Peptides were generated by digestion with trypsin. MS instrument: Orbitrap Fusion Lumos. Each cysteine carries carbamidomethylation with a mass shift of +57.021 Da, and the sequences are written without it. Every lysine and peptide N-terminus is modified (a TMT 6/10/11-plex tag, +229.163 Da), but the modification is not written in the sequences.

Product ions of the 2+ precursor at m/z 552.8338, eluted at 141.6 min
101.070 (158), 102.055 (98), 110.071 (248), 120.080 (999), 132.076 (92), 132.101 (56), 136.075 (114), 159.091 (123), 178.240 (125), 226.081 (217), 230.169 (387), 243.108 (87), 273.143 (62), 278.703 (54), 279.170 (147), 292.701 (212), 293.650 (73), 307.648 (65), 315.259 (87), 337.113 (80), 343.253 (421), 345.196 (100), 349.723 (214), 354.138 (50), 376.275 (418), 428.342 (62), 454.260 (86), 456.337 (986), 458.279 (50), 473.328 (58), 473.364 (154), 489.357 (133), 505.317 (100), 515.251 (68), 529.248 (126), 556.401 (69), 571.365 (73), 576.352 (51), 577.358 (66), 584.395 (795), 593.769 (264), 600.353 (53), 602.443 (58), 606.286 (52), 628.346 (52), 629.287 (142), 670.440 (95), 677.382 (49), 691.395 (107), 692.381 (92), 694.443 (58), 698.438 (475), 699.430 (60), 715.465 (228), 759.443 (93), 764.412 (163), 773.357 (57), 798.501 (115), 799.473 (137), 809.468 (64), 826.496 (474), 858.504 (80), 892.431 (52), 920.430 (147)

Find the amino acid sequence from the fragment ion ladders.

The precursor ion at m/z 552.8338 carries charge 2+, so its neutral mass is 1103.653 Da.

b series, N-terminal residue first, counted from a proton (1.007):
b1 343.253: +342.246 = L/I with the terminal +229.16
b2 456.337: +113.084 = L/I
b3 584.395: +128.058 = Q
b4 698.438: +114.043 = N
b5 826.496: +128.058 = Q
MH+ - H2O - last b ion: 260.15 = possibly F + L/I

Combined: LLQNQ[260.15 Da]. These steps give only the mass of each gap. I and L are not distinguished.

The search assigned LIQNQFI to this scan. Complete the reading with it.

- FI: calculated 260.152, observed 260.15
Peptide mass: 1103.654 Da (calculated).

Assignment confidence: high, 99%
Marked peaks:
132.10: y1
279.17: y2
343.25: b1
456.34: b2
584.40: b3
698.44: b4
826.50: b5
809.47: b5-NH3
315.26: a1
428.34: a2
556.40: a3
670.44: a4
798.50: a5
243.11: internal-QN
101.07: immonium Q
120.08: immonium F
230.17: whole tag